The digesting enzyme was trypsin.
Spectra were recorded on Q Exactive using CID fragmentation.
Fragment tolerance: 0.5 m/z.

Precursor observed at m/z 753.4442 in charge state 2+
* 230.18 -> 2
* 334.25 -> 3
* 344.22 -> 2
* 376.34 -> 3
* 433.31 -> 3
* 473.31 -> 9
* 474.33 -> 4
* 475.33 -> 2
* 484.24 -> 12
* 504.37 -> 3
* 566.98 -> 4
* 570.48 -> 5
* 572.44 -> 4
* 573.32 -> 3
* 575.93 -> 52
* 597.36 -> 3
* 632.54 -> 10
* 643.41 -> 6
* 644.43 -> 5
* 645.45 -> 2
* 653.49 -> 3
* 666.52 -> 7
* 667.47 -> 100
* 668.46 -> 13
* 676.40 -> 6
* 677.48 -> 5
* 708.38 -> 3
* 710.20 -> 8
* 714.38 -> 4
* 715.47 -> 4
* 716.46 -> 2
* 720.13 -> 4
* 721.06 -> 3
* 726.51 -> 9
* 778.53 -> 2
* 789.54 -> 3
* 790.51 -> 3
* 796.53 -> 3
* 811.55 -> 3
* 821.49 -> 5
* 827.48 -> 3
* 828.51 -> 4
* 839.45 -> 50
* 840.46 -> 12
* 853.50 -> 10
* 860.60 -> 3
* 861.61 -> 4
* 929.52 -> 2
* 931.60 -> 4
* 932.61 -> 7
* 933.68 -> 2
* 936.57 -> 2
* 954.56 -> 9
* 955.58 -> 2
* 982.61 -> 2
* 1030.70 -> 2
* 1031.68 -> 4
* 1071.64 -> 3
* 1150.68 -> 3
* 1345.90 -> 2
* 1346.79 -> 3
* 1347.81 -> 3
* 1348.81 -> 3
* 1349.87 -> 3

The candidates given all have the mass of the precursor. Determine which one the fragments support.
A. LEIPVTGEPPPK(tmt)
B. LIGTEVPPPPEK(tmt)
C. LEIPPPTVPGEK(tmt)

A, that is, LEIPVTGEPPPK(tmt). Totals of matched b and y ions: 14 for A, 3 for B and 4 for C.

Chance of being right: 99%
Identified fragments:
376.34 → y(1)
473.31 → y(2)
474.33 → y(2) iso1
570.48 → y(3)
575.93 → y(9)^2
632.54 → y(10)^2
653.49 → b(6)
667.47 → y(4)
668.46 → y(4) iso1
778.53 → y(5)-H2O
796.53 → y(5)
811.55 → a(8)
821.49 → b(8)-H2O
839.45 → b(8)
840.46 → b(8) iso1
853.50 → y(6)
954.56 → y(7)
955.58 → y(7) iso1
1150.68 → y(9)